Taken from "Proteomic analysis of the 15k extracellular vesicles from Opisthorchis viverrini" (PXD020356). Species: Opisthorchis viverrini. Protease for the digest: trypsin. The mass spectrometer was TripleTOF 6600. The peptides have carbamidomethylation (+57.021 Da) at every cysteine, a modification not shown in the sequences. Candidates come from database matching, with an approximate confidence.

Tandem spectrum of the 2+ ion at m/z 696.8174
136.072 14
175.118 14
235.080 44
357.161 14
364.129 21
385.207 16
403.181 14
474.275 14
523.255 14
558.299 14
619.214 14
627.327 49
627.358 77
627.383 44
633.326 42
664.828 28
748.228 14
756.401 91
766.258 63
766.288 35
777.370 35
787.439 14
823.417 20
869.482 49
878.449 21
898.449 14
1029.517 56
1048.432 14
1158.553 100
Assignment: SM[Oxidation]ECLEPGANIR
Reliability: 99%
Alternative assignments: n/a
Modifications: oxidation on M2
Chemical formula: C55H93N17O21S2
Monoisotopic mass: 1391.6173 Da
Intensity explained: 45%
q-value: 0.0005
Protein match: SH3 domain protein (T265_04098, A0A074ZTW5)
Residues: 148-159
Organism: Opisthorchis viverrini
Neutral mass: 1391.620 Da
Order not shown by the fragments: S1-M2, P7-I11
Annotated peaks: y1 175.12 | b5-H2O 619.21 | y6 627.36 | y7 756.40 | b6 766.29 | y8 869.48 | y9 1029.52 | y10 1158.55